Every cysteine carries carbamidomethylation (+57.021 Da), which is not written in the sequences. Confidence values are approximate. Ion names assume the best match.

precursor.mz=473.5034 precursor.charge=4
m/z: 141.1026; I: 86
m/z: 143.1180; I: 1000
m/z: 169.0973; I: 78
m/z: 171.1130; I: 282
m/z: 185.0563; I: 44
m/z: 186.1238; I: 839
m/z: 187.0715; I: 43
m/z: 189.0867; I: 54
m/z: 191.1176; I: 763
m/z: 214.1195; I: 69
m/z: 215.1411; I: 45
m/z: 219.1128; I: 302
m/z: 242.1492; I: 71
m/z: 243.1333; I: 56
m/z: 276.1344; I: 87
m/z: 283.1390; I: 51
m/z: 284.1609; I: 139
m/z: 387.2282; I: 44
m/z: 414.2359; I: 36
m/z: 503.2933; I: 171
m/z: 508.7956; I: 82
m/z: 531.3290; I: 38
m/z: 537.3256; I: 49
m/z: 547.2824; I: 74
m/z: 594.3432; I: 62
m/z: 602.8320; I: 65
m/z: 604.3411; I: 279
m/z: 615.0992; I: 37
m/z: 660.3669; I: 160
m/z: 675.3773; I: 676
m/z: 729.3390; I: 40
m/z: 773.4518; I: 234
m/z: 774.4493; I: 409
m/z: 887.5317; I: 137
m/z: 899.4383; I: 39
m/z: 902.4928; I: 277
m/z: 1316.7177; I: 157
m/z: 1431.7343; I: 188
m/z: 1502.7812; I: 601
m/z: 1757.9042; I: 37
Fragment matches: 143.1180 internal GI-CO, 171.1130 internal GI, 186.1238 internal GK, 187.0715 internal AD, 191.1176 a2, 219.1128 b2, 242.1492 internal AGI, 276.1344 b3, 414.2359 internal DGKL, 503.2933 y4, 594.3432 y11²⁺, 604.3411 y5, 675.3773 y6, 774.4493 y7, 887.5317 y8, 1316.7177 y12, 1431.7343 y13, 1502.7812 y14
Candidates:
1. FAGIADEDGKLVATAERK (prob. 0.99)
Mods: none; Formula: C82H135N23O28; Monoisotopic mass: 1889.9847 Da; Matched intensity: 77%; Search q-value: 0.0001; Protein match: Roadblock/LAMTOR2 domain-containing protein (NVIE_016030, A0A060HKV5); Location: 23-40; Organism: Nitrososphaera viennensis; Observed mass: 1889.984 Da; Order not fixed by the main ion series: F1-A2, D8-K10, A15-K18

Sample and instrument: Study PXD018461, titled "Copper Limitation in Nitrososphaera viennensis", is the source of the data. Species of origin: Nitrososphaera viennensis EN76. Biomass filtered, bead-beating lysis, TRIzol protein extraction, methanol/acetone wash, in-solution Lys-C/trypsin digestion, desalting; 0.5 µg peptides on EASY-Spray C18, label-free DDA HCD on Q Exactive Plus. Digestion of the proteins employed trypsin. Run on Q Exactive Plus. The software merged each recognised isotope cluster into one peak at charge 1.